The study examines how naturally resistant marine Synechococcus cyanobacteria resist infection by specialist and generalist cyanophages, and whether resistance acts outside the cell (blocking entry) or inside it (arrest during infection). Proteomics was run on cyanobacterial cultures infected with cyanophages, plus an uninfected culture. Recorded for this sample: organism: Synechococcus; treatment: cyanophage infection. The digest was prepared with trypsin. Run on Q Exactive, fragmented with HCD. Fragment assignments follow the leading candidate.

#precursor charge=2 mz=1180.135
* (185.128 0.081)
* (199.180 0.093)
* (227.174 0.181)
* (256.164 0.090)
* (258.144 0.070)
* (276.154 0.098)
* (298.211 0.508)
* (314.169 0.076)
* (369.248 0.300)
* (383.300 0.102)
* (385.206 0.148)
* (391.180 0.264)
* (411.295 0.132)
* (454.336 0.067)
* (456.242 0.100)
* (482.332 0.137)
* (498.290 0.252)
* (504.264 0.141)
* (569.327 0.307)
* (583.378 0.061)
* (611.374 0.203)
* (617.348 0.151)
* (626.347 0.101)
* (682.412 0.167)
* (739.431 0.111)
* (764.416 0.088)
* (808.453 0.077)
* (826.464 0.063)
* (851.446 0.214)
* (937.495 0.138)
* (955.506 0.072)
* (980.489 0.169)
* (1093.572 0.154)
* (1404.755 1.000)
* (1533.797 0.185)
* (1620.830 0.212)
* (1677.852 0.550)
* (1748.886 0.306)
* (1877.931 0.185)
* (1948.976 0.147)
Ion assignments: 185.128 int. IA; 199.180 a2; 227.174 b2; 256.164 int. ALA; 258.144 y2-H2O; 276.154 y2; 298.211 b3; 314.169 int. LAE; 369.248 int. IALA; 383.300 a4; 385.206 int. ALAE; 391.180 y3; 411.295 b4; 454.336 a5; 482.332 b5; 504.264 y4; 583.378 a6; 611.374 b6; 617.348 y5; 682.412 b7; 739.431 b8; 764.416 y6; 808.453 b9-H2O; 826.464 b9; 851.446 y7; 937.495 b10-H2O; 955.506 b10; 980.489 y8; 1093.572 y9; 1404.755 y12; 1533.797 y13; 1620.830 y14; 1677.852 y15; 1748.886 y16; 1877.931 y17; 1948.976 y18
Putative peptide: LIALAEAGSEPTLLESFLIDEK
Conf.: 99%
Close rivals: none
Calculated mass: 2358.2570 Da
Cleavages seen: 17 of 21
Observed mass: 2358.255 Da